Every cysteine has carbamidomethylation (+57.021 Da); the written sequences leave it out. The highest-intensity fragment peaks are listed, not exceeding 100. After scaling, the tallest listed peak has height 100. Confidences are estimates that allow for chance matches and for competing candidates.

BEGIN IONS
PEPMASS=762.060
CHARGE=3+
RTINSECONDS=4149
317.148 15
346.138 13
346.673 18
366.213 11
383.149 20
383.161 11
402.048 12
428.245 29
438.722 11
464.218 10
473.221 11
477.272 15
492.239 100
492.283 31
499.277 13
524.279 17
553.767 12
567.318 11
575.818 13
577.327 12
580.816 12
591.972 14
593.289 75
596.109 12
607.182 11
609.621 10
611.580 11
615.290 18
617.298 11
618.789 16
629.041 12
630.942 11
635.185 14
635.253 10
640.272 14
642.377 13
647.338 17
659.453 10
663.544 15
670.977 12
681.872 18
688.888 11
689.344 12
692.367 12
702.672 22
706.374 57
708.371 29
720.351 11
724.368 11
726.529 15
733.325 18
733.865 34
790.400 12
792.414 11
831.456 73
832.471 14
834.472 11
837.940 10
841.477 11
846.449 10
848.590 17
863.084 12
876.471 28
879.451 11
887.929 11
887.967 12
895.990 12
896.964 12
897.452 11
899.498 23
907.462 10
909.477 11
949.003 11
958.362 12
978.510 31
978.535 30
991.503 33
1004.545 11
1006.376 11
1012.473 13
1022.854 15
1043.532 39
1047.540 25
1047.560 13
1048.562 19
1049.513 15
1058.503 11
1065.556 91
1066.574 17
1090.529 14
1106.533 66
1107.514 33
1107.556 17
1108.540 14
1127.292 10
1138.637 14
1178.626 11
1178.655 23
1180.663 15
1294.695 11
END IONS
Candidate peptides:
- GIALHPELFSIDN[+0.9840]GLLTPTM[+15.9949]K | 90%
Modified residues: deamidation on N13 and oxidation on M20
Chemical formula: C103H166N24O32S
Share of listed intensity explained: 43%
Bond coverage: 10 of 20
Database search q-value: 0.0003
Precursor neutral mass: 2283.158 Da
Residues the ladder does not order: G1-H5, P6-L8, G14-L15, P18-K21
Ions assigned:
y4	492.239
y5	593.289
y6	706.374
y8	876.471
y9	991.503
y10	1106.533
y10^2	553.767
b5	492.283
b8	831.456
b9	978.535
b10	1065.556
b11	1178.655
b12^2	647.338
b16^2	846.449
b17^2	896.964
y4-CH4SO	428.245
y6-CH4SO	642.377
y6-NH3	689.344
y16-H2O^2	887.929
b10-H2O	1047.560
b10-H2O^2	524.279
b11-H2O^2	580.816
b14-H2O^2	724.368
b16-NH3^2	837.940
b17-H2O^2	887.967
PTM[+15.9949] internal	346.138

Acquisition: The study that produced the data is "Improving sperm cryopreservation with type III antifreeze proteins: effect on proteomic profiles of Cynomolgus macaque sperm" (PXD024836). The sample: organism: Macaca fascicularis; material: sperm. The protease here was trypsin. Acquired on timsTOF Pro.